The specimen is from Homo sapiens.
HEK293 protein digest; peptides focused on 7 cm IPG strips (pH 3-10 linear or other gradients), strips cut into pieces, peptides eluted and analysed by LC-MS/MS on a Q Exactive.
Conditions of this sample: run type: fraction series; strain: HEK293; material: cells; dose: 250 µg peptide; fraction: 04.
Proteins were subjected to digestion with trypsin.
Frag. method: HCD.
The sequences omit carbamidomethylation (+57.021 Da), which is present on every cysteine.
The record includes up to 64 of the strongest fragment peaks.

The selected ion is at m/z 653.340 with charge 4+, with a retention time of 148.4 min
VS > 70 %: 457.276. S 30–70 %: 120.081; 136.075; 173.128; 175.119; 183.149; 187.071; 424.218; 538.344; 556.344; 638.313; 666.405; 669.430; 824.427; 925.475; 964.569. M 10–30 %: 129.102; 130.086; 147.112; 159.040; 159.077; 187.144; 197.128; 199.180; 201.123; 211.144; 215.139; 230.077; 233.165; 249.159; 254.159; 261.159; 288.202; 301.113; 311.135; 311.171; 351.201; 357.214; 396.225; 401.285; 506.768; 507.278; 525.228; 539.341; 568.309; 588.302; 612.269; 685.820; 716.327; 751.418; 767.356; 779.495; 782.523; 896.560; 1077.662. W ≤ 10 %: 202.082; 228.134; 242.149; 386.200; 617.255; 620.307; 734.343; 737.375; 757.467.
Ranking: {"(carb)-DAEPRPPHGELQYLGQIQHILR": 0.99}
Mods: carbamylation on the N-terminus
Elemental formula: C115H180N36O34
Calculated mass: 2609.3463 Da
Matched intensity: 27%
Bond coverage: 13 of 21
From protein: Thymidylate synthase (TYMS, P04818)
Order not fixed by the main ion series: P4-R5, P6-Q12, G15-Q16
Peaks accounted for: 136.075 immonium Y | 159.040 b1 | 175.119 y1 | 202.082 a2 | 230.077 b2 | 261.159 y4-17^2 | 288.202 y2 | 401.285 y3 | 538.344 y4 | 612.269 b5 | 666.405 y5 | 685.820 b12^2 | 751.418 y19^3 | 767.356 b13^2 | 779.495 y6 | 964.569 y8 | 1077.662 y9